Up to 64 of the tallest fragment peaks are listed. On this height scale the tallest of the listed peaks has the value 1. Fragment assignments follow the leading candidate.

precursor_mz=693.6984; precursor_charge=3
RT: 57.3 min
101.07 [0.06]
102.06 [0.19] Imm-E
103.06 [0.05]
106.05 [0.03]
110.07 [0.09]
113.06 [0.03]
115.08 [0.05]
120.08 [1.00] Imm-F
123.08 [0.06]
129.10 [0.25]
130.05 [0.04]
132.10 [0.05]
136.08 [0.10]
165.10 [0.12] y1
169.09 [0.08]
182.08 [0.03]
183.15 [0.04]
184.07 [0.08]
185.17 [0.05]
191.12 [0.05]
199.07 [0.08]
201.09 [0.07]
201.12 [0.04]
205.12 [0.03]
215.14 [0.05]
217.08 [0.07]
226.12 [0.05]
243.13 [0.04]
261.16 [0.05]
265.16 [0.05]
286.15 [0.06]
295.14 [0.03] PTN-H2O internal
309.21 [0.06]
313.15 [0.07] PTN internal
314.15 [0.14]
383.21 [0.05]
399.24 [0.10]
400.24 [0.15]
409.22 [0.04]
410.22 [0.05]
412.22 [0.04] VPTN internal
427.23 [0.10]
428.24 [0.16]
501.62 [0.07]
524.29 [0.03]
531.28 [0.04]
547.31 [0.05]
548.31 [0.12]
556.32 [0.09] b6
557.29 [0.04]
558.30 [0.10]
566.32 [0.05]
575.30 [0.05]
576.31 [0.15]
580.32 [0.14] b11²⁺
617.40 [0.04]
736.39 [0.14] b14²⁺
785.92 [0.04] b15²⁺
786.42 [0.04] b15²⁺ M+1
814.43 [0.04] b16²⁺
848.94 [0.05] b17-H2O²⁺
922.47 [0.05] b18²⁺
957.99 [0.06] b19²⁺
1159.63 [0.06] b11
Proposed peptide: RSGGVVKDNFVPTNVGSEAF-[-0.9840]
Estimated confidence: 0.90
Modified residues: amidation on the C-terminus; Elemental formula: C91H143N27O29; Theoretical neutral mass: 2078.0545 Da; Error: +9.1 ppm; Intensity explained: 39%; From protein: Calcitonin gene-related peptide 1 (Calca, Q99JA0); Protein positions: 100-119; Taxon: Mus musculus; Residues the ladder does not order: R1-V6, K7-V11, P12-N14, S17-E18

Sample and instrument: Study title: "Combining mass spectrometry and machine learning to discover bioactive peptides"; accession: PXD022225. Material from Mus musculus was analysed. Conditions of this sample: material: brain; strain: C57BL/KS; genotype: Lepr db/+; health: lean control; time: age 15 weeks. Take into account that no protease digestion was applied to these peptides. How were the ions fragmented? By HCD.